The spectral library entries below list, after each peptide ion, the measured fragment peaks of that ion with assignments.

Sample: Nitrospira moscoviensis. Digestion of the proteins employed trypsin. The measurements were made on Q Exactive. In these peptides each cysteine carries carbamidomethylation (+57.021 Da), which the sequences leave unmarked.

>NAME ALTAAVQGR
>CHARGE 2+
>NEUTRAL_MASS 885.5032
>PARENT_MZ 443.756
# Ion m/z,I,ion
70.066,270,
72.059,32,
72.063,53,
72.081,159,immonium V
74.060,106,immonium T
84.045,93,immonium Q-NH3
84.081,48,
86.097,846,immonium L/I
101.071,78,immonium Q
110.071,26,
112.087,36,immonium R-NH3
127.086,39,
129.102,78,
130.086,25,
143.082,26,AA internal
143.117,40,AV-CO internal
145.096,265,TA-CO internal
147.112,48,
155.080,42,TA-H2O internal
157.133,1000,a_2
158.092,40,y_1-NH3
169.096,25,
169.133,73,
171.112,51,AV internal
173.091,227,TA internal
175.118,153,y_1
183.076,38,
185.128,433,b_2
197.128,42,LT-H2O internal
215.138,36,LT internal
226.117,111,TAA-H2O internal
228.133,28,VQ internal
232.139,76,y_2
239.094,72,
240.170,63,
242.148,31,AAV internal
244.128,99,TAA internal
245.913,29,
253.093,51,
268.164,145,b_3-H2O
269.161,47,
275.170,60,
286.175,84,b_3
297.153,67,
299.170,30,AVQ internal
311.206,92,
324.129,100,
325.159,33,
325.807,24,
326.144,28,
339.201,61,b_4-H2O
342.690,40,y_7-H2O(2+)
343.164,56,
346.204,29,
360.197,188,y_3
373.163,25,
392.207,24,
399.232,50,y_8-H2O(2+)
459.265,318,y_4
530.302,594,y_5
601.338,359,y_6
658.357,30,
702.386,483,y_7
712.369,84,
$$$$
Assignment confidence: 0.99

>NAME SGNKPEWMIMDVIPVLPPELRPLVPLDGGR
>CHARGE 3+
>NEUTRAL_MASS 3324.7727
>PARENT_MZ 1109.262
# Ion m/z,I,ion
243.144,144,NK internal
259.102,94,b_3
283.138,148,
289.160,1000,y_3
310.212,36,VIP internal
311.134,42,
369.186,67,b_4-H2O
370.170,193,b_4-NH3
387.198,94,b_4
398.203,74,
413.180,142,PEW internal
508.313,39,
516.228,36,
541.273,35,KPEW internal
544.220,118,PEWM internal
584.281,70,
596.858,143,y_11(2+)
613.291,99,b_6
614.318,75,y_6
657.298,68,
658.311,39,
749.921,81,y_14-NH3(2+)
758.432,402,y_14(2+)
788.347,37,PEWMIM internal
799.370,112,b_7
814.966,98,y_15(2+)
903.365,74,
904.540,40,
913.034,646,y_17(2+)
923.528,113,y_9
930.410,112,b_8
969.576,173,y_18(2+)
1002.427,54,
1003.443,41,
1019.110,360,y_19(2+)
1043.497,87,b_9
1066.581,55,
1076.624,180,y_20(2+)
1103.925,57,
1104.592,34,
1115.528,37,
1142.144,304,y_21(2+)
1192.700,55,y_11
1198.687,247,y_22(2+)
1227.707,64,
1264.213,213,y_23(2+)
1289.572,55,b_11
1357.256,136,y_24(2+)
1388.630,58,b_12
1413.245,35,y_25-NH3(2+)
1421.759,55,y_25(2+)
1422.775,57,
1470.286,558,y_26(2+)
1498.835,107,y_14-NH3
1501.690,56,b_13
1515.851,42,y_14
1536.904,96,
1749.052,38,
1808.039,94,y_17-NH3
1825.043,39,y_17
1995.100,35,
2108.187,47,
2240.216,34,
2651.381,69,
$$$$
Assignment confidence: 0.99